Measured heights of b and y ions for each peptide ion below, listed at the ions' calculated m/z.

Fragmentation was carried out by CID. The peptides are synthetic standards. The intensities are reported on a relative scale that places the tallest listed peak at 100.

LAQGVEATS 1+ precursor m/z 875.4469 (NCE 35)
313.187 2.00 b3
407.177 1.00 y4
469.277 17.00 b5
506.246 1.00 y5
563.267 6.00 y6
598.320 23.00 b6
669.357 54.98 b7
691.326 26.00 y7
770.404 100.00 b8

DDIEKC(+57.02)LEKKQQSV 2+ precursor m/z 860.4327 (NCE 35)
333.177 4.00 y3
344.145 7.00 b3
461.235 2.00 y4
473.188 7.00 b4
502.224 2.00 b8++
560.295 4.00 y9++
566.271 2.00 b9++
589.330 26.00 y5
601.283 6.00 b5
624.342 25.00 y10++
630.319 7.00 b10++
688.864 15.00 y11++
694.348 15.00 b11++
717.425 43.99 y6
745.406 100.00 y12++
758.377 56.98 b12++
761.313 20.00 b6
801.893 46.00 b13++
802.919 79.98 y13++
846.468 15.00 y7
874.398 7.00 b7
959.552 15.00 y8
1003.440 29.00 b8
1119.583 31.01 y9
1131.535 20.00 b9
1247.678 9.00 y10
1259.630 29.00 b10
1376.720 3.00 y11
1387.689 10.00 b11

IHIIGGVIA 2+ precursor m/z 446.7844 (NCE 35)
203.139 10.00 y2
345.719 2.00 b7++
364.234 2.00 b3
402.261 100.00 b8++
416.250 3.00 y5
477.318 3.00 b4
529.334 1.00 y6
591.361 1.00 b6
690.430 46.00 b7
803.514 5.00 b8

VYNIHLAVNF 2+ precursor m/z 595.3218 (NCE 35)
263.139 17.00 b2
280.129 37.99 y2
314.166 1.00 b5++
377.182 3.00 b3
379.198 16.00 y3
450.235 10.00 y4
455.761 8.00 b8++
464.256 3.00 y8++
490.266 12.00 b4
512.782 98.00 b9++
545.788 7.00 y9++
563.319 9.00 y5
627.325 5.00 b5
700.378 8.00 y6
740.409 9.00 b6
811.446 46.00 b7
813.462 3.00 y7
910.515 100.00 b8
927.505 20.00 y8
1024.557 23.00 b9

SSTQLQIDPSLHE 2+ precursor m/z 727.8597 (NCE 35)
285.119 5.00 y2
398.203 2.00 y3
404.178 4.00 b4
485.235 5.00 y4
517.262 20.00 b5
526.275 1.00 y9++
582.288 100.00 y5
590.304 11.00 y10++
640.828 22.00 y11++
645.320 27.00 b6
654.333 30.00 b12++
684.344 3.00 y12++
697.315 87.99 y6
758.404 36.01 b7
810.399 60.99 y7
873.431 43.99 b8
938.458 49.00 y8
970.484 2.00 b9
1051.542 28.00 y9
1170.600 4.00 b11
1179.600 4.00 y10

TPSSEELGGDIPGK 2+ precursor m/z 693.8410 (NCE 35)
199.108 2.00 b2
204.134 4.00 y2
286.140 3.00 b3
301.187 97.02 y3
373.172 2.00 b4
414.271 36.01 y4
502.214 9.00 b5
529.298 5.00 y5
586.320 18.99 y6
594.791 5.00 y12++
631.257 12.00 b6
643.341 89.99 y7
744.341 14.00 b7
756.425 24.00 y8
801.362 6.00 b8
858.384 2.00 b9
885.468 29.00 y9
973.411 52.00 b10
1014.510 13.00 y10
1086.495 100.00 b11
1101.542 13.00 y11
1183.548 3.00 b12
1188.574 18.01 y12
1240.569 2.00 b13

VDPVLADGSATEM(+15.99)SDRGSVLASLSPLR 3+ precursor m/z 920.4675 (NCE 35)
385.256 16.66 y3
411.224 5.56 b4
472.288 30.54 y4
524.308 11.11 b5
585.372 11.11 y5
595.345 11.11 b6
628.378 2.78 y12++
672.404 19.44 y6
710.372 8.33 b7
729.407 2.78 y14++
743.441 19.44 y7
767.393 2.78 b8
802.925 5.56 y15++
854.425 5.56 b9
856.525 25.00 y8
859.388 5.56 b17++
867.446 8.33 y16++
902.905 22.22 b18++
952.439 11.11 b19++
953.489 19.44 y18++
955.594 5.56 y9
997.005 8.33 y19++
1008.981 8.33 b20++
1025.515 41.66 y20++
1026.510 11.11 b11
1044.499 27.76 b21++
1083.029 66.64 y21++
1088.015 13.88 b22++
1099.647 5.56 y11
1118.547 100.00 y22++
1144.557 30.54 b23++
1175.089 72.20 y23++
1188.073 50.00 b24++
1224.624 8.33 y24++
1273.150 27.76 y25++

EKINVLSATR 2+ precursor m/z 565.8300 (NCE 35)
175.119 1.00 y1
258.145 6.00 b2
276.167 4.00 y2
347.204 10.00 y3
349.216 2.00 b6++
371.229 21.00 b3
380.719 4.00 y7++
392.732 2.00 b7++
428.250 3.00 b8++
434.236 36.01 y4
437.261 3.00 y8++
478.774 4.00 b9++
485.272 7.00 b4
501.309 21.00 y9++
547.320 100.00 y5
584.340 9.00 b5
646.388 14.00 y6
697.424 4.00 b6
760.431 54.00 y7
784.456 2.00 b7
855.493 5.00 b8
873.515 54.98 y8
956.541 2.00 b9

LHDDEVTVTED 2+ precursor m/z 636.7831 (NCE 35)
263.087 6.00 y2
364.135 45.00 y3
455.219 5.00 b8++
463.203 14.00 y4
481.204 2.00 b4
505.743 37.99 b9++
564.251 35.01 y5
570.264 35.01 b10++
580.241 14.00 y10++
610.247 11.00 b5
663.320 4.00 y6
709.315 36.01 b6
792.362 4.00 y7
810.363 13.00 b7
909.431 100.00 b8
1010.479 24.00 b9
1022.416 5.00 y9

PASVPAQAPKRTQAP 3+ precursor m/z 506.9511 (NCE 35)
169.097 9.00 b2
187.108 2.00 y2
256.129 5.00 b3
315.166 2.00 y3
350.709 1.00 y6++
355.198 7.00 b4
399.235 8.00 y7++
416.214 2.00 y4
434.754 5.00 y8++
452.250 3.00 b5
474.269 6.00 b10++
498.783 20.00 y9++
523.287 3.00 b6
534.301 3.00 y10++
552.320 17.00 b11++
572.315 4.00 y5
582.828 93.02 y11++
602.844 4.00 b12++
632.362 20.00 y12++
651.346 30.00 b7
666.873 12.00 b13++
675.878 100.00 y13++
700.410 25.00 y6
702.391 16.00 b14++
711.397 81.01 y14++
722.383 1.00 b8
797.463 8.00 y7
868.500 3.00 y8